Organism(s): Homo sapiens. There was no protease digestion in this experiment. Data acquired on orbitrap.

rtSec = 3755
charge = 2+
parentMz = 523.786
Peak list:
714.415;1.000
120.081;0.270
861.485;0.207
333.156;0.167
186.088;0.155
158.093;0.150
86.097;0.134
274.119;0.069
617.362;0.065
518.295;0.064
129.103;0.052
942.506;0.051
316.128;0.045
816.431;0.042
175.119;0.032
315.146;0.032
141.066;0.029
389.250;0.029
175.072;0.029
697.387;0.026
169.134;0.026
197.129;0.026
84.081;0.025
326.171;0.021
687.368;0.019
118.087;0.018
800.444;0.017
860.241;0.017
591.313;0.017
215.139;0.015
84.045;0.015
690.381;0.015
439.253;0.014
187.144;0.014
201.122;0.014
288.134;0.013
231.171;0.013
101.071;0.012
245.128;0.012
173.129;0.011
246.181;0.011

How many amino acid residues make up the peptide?
A total of 9 residues.

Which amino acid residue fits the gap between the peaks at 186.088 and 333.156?
Here the gap is 147.068, a match for phenylalanine (F) with its residue mass of 147.068.

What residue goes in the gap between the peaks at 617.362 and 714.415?
The peaks are 97.053 apart, matching proline (P) with residue mass 97.053.

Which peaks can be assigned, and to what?
mz,ion
714.415,y6
120.081,imm. F
861.485,y7
333.156,b3
186.088,b2
158.093,a2
86.097,imm. L/I
617.362,y5
518.295,y4
316.128,b3-NH3
175.119,y1
315.146,b3-H2O
389.250,y3
697.387,y6-NH3
169.134,internal PV-CO
197.129,internal PV
326.171,internal PVE
215.139,internal IT
84.045,imm. E-H2O
439.253,internal PVEI
187.144,internal IT-CO
245.128,internal FP

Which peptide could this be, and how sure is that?
NAFPVEITR
ID confidence: confident

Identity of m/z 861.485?
The identity of the m/z 861.485 peak is y7: the last 7 residues (FPVEITR), charge 1+.

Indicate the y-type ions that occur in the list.
y1, y3, y4, y5, y6 and y7.

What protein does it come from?
DNA polymerase epsilon catalytic subunit A (POLE, Q07864), residues 251 to 259.

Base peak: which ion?
The ion y6 accounts for m/z 714.415: the last 6 residues (PVEITR), charge 1+.